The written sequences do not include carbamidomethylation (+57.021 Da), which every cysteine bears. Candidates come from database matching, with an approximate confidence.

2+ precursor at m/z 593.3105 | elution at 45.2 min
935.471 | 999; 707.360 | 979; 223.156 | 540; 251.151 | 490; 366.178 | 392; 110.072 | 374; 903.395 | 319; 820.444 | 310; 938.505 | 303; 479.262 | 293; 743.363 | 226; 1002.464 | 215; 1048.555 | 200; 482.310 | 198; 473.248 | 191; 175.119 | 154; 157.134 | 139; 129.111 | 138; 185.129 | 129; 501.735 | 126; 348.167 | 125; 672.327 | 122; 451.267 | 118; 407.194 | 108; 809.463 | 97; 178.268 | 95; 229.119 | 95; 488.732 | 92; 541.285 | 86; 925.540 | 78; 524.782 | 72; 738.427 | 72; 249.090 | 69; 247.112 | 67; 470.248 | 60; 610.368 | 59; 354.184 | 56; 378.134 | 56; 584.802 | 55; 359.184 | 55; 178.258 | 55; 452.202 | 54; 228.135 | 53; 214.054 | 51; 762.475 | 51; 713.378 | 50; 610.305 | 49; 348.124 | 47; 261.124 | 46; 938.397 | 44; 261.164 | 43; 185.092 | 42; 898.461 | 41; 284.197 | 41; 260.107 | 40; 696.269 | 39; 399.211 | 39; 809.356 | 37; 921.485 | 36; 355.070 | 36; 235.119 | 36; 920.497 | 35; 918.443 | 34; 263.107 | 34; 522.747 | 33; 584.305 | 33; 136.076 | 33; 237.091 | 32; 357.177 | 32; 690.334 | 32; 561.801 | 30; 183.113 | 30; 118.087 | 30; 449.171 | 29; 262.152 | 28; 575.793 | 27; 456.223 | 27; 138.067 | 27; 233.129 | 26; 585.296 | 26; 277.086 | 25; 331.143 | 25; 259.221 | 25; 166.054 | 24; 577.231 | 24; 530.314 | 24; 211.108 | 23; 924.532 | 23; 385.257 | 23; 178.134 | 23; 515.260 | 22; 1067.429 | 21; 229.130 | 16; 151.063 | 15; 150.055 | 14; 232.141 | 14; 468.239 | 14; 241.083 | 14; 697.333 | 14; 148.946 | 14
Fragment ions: 935.471 y9, 707.360 y7, 223.156 a2, 251.151 b2, 366.178 b3, 110.072 imm H, 820.444 y8, 479.262 b4, 1048.555 y10, 473.248 y5, 175.119 y1, 348.167 b3-18, 451.267 a4, 229.119 int. ID, 524.782 y10^2+, 354.184 y7^2+, 584.802 prec-17^2+, 713.378 b6, 610.305 y6, 185.092 int. PS, 235.119 int. PH, 918.443 y9-17, 584.305 prec-18^2+, 690.334 y7-17, 456.223 y5-17, 232.141 y2, 468.239 y9^2+
First choice: HIDIPHPSGGR [firm]
Monoisotopic mass: 1184.6051 Da
Intensity explained: 56%
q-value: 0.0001
From protein: Pseudouridine synthase (rluC, Q2K820)
Protein's organism: Rhizobium etli
Order taken from the database: P7-G9
Probable second peptide in the scan: TM(ox)EAQQPPIR, 2+, precursor 593.80. Ions: 249.090 b2, 378.134 b3, 385.257 y3, 449.171 b4, 482.310 y4, 577.231 b5, 610.368 y5, 738.427 y6, 809.463 y7, 938.505 y8

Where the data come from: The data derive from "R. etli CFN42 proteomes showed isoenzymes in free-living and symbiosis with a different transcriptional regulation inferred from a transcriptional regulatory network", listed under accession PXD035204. Species: Rhizobium etli CFN 42. Sample conditions: strain: CFN42; material: free-living cells; setting: free-living culture; time: 6 h growth; medium: minimal medium with ammonium chloride and succinate. Enzymatic digestion was performed using trypsin. Instrument = LTQ; fragmentation = HCD.